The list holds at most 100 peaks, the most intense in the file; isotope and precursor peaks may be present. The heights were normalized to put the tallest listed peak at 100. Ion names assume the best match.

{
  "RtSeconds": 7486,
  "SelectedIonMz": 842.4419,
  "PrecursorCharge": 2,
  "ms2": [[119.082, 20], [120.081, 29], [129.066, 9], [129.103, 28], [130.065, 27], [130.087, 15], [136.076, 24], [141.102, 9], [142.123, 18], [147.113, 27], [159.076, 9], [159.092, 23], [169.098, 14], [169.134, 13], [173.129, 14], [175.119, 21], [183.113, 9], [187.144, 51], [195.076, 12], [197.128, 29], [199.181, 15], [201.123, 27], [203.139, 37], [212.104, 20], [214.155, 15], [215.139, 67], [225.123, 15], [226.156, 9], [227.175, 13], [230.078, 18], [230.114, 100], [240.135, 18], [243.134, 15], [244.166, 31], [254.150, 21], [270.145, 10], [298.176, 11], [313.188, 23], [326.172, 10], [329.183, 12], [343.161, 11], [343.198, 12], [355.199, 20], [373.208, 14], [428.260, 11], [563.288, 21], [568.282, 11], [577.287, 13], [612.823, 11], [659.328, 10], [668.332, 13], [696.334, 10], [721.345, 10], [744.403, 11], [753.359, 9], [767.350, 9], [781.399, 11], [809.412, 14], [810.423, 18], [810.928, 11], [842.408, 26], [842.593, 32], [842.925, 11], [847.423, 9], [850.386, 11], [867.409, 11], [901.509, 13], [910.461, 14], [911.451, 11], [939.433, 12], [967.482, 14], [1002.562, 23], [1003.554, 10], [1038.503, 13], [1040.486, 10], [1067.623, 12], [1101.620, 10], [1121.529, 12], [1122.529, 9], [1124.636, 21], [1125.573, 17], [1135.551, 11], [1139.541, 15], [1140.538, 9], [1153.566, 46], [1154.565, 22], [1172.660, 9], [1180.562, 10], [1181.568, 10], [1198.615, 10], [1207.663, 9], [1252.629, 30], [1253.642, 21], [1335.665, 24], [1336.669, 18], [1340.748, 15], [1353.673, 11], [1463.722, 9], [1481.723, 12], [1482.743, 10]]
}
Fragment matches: 203.139: y2; 215.139: b2; 373.208: b4; 809.412: b8; 910.461: b9; 967.482: b10; 1153.566: b11; 577.287: b11++; 1252.629: b12; 1353.673: b13; 1481.723: b14; 313.188: y3-H2O; 1180.562: y11-H2O; 1181.568: y11-NH3; 197.128: b2-H2O; 254.150: b3-H2O; 355.199: b4-H2O; 1135.551: b11-H2O; 568.282: b11-H2O++; 1335.665: b13-H2O; 668.332: b13-H2O++; 1463.722: b14-H2O; 187.144: a2; 244.166: a3; 1125.573: a11; 329.183: internal-VTQ; 343.198: internal-TQI; 159.092: immonium W; 1154.565: b11 isotope; 1253.642: b12 isotope; 1336.669: b13-H2O isotope
Proposed sequence: LTGTLEGHTGWVTQIA - 99%
Mods: none; Theoretical neutral mass: 1682.8628 Da; Error: +3.8 ppm; Share of listed intensity explained: 38%; From protein: Small ribosomal subunit protein RACK1 (rack-1, Q21215); Organism: Caenorhabditis elegans; Observed mass: 1682.869 Da; Specificity: one end was not made by the enzyme; Order not shown by the fragments: L1-T2, G3-T4, L5-H8, I15-A16

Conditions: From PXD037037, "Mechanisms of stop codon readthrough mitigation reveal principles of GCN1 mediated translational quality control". The study covers Caenorhabditis elegans and Homo sapiens. The enzyme used for digestion was trypsin. The spectra come from Q Exactive HF, and fragmentation was by HCD.